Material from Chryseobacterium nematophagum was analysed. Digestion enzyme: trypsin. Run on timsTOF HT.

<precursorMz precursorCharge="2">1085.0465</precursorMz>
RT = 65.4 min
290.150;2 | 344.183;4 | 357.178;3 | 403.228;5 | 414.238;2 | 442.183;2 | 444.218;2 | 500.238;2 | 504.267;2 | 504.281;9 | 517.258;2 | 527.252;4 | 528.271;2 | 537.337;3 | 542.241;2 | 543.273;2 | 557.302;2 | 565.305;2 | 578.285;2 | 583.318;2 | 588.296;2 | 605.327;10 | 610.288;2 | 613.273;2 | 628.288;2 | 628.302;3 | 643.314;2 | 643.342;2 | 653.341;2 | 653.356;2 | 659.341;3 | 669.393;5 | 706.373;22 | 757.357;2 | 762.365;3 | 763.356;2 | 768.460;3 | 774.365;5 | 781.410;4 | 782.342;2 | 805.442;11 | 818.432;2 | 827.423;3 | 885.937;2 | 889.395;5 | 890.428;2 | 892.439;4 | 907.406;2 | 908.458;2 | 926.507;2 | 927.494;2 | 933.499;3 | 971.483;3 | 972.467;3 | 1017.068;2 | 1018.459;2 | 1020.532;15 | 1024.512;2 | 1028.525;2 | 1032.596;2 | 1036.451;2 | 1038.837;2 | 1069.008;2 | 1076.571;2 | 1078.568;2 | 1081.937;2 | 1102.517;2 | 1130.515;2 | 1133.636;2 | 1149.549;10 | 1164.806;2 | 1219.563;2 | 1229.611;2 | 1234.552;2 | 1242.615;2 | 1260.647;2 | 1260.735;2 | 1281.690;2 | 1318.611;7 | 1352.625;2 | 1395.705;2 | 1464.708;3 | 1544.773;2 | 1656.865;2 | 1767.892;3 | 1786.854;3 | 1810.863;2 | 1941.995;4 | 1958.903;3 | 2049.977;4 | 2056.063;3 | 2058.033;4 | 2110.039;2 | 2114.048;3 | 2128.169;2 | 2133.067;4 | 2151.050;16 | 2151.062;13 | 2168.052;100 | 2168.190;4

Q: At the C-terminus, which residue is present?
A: R (arginine).

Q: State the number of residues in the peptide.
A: 19 residues.

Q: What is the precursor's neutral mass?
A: It comes to 2168.078 Da, via (m/z − 1.00728) × 2.

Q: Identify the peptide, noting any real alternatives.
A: DLQSTTQDFLSQVTTTLDR
Confidence: 0.99

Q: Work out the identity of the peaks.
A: y2 = 290.150 | b3 = 357.178 | y3 = 403.228 | y4 = 504.281 | b5-H2O = 527.252 | y5-NH3 = 588.296 | y5 = 605.327 | b6-H2O = 628.288 | y6 = 706.373 | b7 = 774.365 | y7 = 805.442 | b8 = 889.395 | y8 = 933.499 | b9-H2O = 1018.459 | y9 = 1020.532 | b9 = 1036.451 | y10 = 1133.636 | b10 = 1149.549 | b11-NH3 = 1219.563 | y12 = 1395.705

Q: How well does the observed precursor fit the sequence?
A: Error in ppm: +8.6 (calculated m/z 1085.0371).

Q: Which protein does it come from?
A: T9SS C-terminal target domain-containing protein (D1631_14275, A0A3M7THN3), residues 27 to 45 (not unique: other genes encoding it, 2).

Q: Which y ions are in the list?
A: y2, y3, y4, y5, y6, y7, y8, y9, y10 and y12.